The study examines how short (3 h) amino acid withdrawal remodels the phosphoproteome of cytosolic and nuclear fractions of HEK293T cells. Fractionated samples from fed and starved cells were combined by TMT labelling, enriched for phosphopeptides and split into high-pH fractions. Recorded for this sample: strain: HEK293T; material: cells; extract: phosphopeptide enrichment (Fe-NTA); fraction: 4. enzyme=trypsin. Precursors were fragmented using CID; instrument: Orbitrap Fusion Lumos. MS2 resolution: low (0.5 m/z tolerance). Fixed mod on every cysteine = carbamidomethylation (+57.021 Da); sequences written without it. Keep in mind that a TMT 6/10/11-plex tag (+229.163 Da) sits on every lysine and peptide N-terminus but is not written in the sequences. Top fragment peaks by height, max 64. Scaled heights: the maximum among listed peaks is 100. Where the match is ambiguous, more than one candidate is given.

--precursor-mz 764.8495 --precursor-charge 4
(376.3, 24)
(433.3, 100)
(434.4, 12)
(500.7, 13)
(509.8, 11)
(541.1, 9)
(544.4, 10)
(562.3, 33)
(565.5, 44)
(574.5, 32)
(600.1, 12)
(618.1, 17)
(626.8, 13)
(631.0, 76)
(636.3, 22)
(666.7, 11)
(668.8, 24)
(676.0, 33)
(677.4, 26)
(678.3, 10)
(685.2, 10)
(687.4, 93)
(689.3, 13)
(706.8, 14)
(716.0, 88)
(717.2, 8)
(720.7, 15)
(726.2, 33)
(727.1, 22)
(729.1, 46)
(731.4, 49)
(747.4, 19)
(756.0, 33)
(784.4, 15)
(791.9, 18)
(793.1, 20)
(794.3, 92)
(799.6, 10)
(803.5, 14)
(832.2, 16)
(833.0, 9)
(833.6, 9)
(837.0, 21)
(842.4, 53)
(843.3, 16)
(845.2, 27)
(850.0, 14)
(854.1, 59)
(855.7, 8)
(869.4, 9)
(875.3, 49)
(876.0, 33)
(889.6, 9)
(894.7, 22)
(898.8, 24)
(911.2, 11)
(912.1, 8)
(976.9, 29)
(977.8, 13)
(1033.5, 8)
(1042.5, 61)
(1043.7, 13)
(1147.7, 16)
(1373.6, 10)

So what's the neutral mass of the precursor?
The m/z less the proton mass (1.00728), all multiplied by 4, is 3055.369 Da.

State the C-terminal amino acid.
Lysine, symbol K.

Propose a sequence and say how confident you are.
VSSDALDTELLTMTDMMS[Phospho]EDEGK
Confidence: 0.99
Other candidates: none

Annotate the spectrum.
y1 (376.3), y2 (433.3), y2 iso1 (434.4), y3-H2O (544.4), y3 (562.3), y9 2+ (676.0), y4 (677.4), y4 iso1 (678.3), b11 2+ (687.4), b5 (689.3), y10 2+ (726.2), b12-H2O 2+ (729.1), b6-H2O (784.4), y11 2+ (791.9), b13 2+ (803.5), y12 2+ (842.4), b14-H2O 2+ (845.2), y13-H3PO4 2+ (850.0), b14 2+ (854.1), y6-H3PO4 (875.3), y13 2+ (898.8), b16 2+ (976.9), b17-H2O 2+ (1033.5), b17 2+ (1042.5), b9 (1147.7), b11 (1373.6)

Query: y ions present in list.
y1, y2, y3, y4, y9, y10, y11, y12 and y13.

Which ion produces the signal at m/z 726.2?
m/z 726.2 represents y10 2+, namely the last 10 residues (TDMMSEDEGK), charge 2+.